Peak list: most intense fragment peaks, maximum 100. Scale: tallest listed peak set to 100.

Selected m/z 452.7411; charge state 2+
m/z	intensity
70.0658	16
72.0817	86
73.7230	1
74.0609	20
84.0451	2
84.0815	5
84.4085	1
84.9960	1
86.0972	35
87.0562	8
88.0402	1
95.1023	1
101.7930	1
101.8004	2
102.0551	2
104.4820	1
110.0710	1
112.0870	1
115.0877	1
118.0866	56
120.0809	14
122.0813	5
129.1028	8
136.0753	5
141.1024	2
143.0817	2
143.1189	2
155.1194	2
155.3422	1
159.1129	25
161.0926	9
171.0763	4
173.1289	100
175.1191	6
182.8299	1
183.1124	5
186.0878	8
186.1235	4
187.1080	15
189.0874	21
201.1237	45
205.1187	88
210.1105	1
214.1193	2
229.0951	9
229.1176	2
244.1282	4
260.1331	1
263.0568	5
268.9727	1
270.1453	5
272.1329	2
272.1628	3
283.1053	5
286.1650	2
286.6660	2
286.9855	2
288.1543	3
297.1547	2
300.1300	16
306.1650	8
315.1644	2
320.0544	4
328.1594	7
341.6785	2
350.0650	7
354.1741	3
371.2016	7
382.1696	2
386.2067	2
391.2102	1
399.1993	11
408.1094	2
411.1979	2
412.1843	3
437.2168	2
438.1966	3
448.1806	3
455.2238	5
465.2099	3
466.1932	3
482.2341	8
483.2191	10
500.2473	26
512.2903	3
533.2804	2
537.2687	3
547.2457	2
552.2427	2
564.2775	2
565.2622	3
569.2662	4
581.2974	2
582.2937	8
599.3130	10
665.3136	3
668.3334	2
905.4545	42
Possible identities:
1) SLANNVTSV - firm, 99%
Modified residues: none; Molecular formula: C37H65N11O15; Monoisotopic mass: 903.4662 Da; Mass error: +1.6 ppm; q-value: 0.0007; From protein: Discoidin, CUB and LCCL domain-containing protein 2 (DCBLD2, Q96PD2); Residues: 268-276; Protein's organism: Homo sapiens; Observed mass: 903.468 Da; Order not shown by the fragments: S1-L2
Ion assignments: y1 118.0866, y2 205.1187, y3 306.1650, b2 201.1237, b3 272.1628, b4 386.2067, b5 500.2473, b6 599.3130, y2-H2O 187.1080, y3-H2O 288.1543, b2-H2O 183.1124, b5-H2O 482.2341, b5-NH3 483.2191, b6-H2O 581.2974, b6-NH3 582.2937, a2 173.1289, int(TS-CO) 161.0926, int(TS-H2O) 171.0763, int(AN) 186.0878, int(NV-CO) 186.1235, int(TS) 189.0874, int(NV) 214.1193, int(NN) 229.0951, int(NVT-H2O) 297.1547, int(ANN) 300.1300, int(NVT) 315.1644, int(NNV) 328.1594, int(ANNV) 399.1993, imm(V) 72.0817, imm(T) 74.0609, imm(L/I) 86.0972, imm(N) 87.0562

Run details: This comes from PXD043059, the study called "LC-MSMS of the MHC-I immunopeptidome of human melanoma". The biological source of the sample is Homo sapiens. Conditions of this sample: extract: MHC class I immunoprecipitated peptides. The peptides were not produced by a protease digestion step. Instrument: orbitrap.